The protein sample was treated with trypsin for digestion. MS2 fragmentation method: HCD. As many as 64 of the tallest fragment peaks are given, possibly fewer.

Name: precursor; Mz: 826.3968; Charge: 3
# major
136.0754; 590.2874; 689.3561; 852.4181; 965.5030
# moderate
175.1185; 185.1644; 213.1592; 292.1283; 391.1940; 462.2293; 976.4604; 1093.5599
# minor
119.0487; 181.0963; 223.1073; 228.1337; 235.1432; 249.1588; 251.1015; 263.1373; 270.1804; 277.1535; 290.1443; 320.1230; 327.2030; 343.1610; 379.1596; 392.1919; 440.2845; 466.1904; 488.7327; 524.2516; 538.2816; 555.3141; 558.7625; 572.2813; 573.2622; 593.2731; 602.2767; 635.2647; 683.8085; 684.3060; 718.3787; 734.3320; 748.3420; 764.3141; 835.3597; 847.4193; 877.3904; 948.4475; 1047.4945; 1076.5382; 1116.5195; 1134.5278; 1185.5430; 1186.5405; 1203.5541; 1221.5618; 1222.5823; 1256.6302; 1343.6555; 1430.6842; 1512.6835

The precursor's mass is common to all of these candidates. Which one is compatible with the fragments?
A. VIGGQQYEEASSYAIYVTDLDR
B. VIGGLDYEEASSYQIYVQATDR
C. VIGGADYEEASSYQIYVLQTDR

B, i.e. VIGGLDYEEASSYQIYVQATDR. The counts of b and y ions that match are 6 for A, 24 for B and 6 for C.

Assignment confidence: confident, 99%
Assignments: 175.1185 is y1 | 290.1443 is y2 | 391.1940 is y3 | 462.2293 is y4 | 590.2874 is y5 | 689.3561 is y6 | 852.4181 is y7 | 965.5030 is y8 | 1093.5599 is y9 | 1256.6302 is y10 | 1343.6555 is y11 | 1430.6842 is y12 | 213.1592 is b2 | 270.1804 is b3 | 327.2030 is b4 | 440.2845 is b5 | 555.3141 is b6 | 718.3787 is b7 | 847.4193 is b8 | 976.4604 is b9 | 1047.4945 is b10 | 1134.5278 is b11 | 1221.5618 is b12 | 1512.6835 is b14 | 223.1073 is y4-NH3 2+ | 572.2813 is y5-H2O | 573.2622 is y5-NH3 | 1076.5382 is y9-NH3 | 538.2816 is y9-H2O 2+ | 1116.5195 is b11-H2O | 1203.5541 is b12-H2O | 185.1644 is a2 | 228.1337 is internal VQ | 235.1432 is internal YV-CO | 249.1588 is internal IY-CO | 251.1015 is internal SY | 263.1373 is internal YV | 277.1535 is internal IY | 292.1283 is internal YQ | 343.1610 is internal GGLD | 379.1596 is internal SYQ | 466.1904 is internal SSYQ | 136.0754 is imm Y